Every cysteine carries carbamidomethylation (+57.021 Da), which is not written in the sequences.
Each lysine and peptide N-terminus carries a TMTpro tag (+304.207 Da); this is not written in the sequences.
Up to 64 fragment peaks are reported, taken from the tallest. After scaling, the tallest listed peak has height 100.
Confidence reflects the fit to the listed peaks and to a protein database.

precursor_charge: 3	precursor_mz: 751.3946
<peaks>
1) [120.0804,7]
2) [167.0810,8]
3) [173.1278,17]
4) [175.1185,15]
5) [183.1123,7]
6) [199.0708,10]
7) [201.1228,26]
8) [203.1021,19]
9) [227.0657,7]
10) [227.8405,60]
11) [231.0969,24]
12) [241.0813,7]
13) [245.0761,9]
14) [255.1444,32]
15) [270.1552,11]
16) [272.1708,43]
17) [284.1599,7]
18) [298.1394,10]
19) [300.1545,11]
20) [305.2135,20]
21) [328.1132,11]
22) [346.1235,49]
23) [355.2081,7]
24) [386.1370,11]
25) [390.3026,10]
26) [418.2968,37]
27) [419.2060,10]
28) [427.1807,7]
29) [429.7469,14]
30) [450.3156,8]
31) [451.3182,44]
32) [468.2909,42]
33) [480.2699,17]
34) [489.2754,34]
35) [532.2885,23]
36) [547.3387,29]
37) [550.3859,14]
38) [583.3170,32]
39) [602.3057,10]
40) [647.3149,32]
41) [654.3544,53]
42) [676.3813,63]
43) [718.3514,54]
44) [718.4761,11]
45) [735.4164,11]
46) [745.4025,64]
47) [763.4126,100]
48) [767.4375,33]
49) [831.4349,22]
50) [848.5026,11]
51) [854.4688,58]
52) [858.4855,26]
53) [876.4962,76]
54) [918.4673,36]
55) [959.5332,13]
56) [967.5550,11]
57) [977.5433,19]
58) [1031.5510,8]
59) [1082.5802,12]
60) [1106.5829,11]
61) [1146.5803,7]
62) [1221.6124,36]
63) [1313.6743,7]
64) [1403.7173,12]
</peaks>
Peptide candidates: {"IEESITEDLSLADLM[Oxidation]PR": "99%"}
Modifications: oxidation on M15
Intensity explained: 77%
Species: Homo sapiens
Labelled peaks: y1+ 175.1185, y2+ 272.1708, y3+ 419.2060, y4+ 532.2885, y5+ 647.3149, y6+ 718.3514, y7+ 831.4349, y8+ 918.4673, y9+ 1031.5510, y10+ 1146.5803, b1+ 418.2968, b2+ 547.3387, b3+ 676.3813, b4+ 763.4126, b5+ 876.4962, b6+ 977.5433, b7+ 1106.5829, b8+ 1221.6124, y2-NH3+ 255.1444, y3-CH4SO+ 355.2081, y4-CH4SO+ 468.2909, y5-CH4SO+ 583.3170, y6-CH4SO+ 654.3544, y7-CH4SO+ 767.4375, y8-CH4SO+ 854.4688, y9-CH4SO+ 967.5550, y10-CH4SO+ 1082.5802, b5-H2O+ 858.4855, b6-H2O+ 959.5332, b10-H2O+ 1403.7173, a1+ 390.3026, a4+ 735.4164, a5+ 848.5026, SI-CO internal 173.1278, SI-H2O internal 183.1123, SI internal 201.1228, TE-CO internal 203.1021, ED-H2O internal 227.0657, TE internal 231.0969, ED internal 245.0761, LAD internal 300.1545, EES-H2O internal 328.1132, EES internal 346.1235, tag ion 305.2135

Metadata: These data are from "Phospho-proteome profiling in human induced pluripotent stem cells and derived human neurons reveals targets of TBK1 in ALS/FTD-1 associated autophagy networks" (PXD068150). Species of origin: Homo sapiens. Experimental condition: method: TMTpro 18-plex, Orbitrap HCD MS2. The sample was digested using trypsin. Fragmentation type: HCD.